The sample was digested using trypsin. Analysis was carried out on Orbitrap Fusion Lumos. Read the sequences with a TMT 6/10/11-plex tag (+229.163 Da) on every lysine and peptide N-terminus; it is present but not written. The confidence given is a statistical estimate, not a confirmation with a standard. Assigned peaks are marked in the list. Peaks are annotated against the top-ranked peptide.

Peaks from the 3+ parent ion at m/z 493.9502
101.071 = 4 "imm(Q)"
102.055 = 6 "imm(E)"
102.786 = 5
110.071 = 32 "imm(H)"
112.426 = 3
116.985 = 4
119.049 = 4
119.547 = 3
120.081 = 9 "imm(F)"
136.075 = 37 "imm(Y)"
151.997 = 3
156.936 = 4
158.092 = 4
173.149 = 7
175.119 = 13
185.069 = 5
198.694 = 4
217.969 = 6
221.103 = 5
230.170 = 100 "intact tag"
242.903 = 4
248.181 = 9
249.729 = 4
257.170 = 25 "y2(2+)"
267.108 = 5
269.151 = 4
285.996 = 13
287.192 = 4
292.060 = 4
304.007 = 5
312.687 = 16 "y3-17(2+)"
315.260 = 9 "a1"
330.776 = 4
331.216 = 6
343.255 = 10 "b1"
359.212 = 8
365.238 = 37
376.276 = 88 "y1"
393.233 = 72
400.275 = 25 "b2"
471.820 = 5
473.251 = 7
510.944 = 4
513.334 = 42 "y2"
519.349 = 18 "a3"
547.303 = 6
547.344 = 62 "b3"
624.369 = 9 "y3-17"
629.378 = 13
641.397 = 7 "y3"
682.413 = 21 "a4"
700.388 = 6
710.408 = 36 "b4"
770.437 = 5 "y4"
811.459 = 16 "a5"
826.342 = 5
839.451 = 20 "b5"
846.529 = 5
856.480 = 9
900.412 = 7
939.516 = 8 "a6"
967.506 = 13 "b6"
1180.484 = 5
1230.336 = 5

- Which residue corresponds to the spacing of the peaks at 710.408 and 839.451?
  The observed gap, 129.043, agrees with the residue mass of glutamate (E), 129.043.

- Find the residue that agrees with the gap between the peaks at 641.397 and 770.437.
  Subtraction gives 129.040, which matches the residue mass of glutamate (E) (129.043).

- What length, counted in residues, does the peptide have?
  8 amino acid residues.

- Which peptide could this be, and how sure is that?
  1. LGFYEQHK	0.99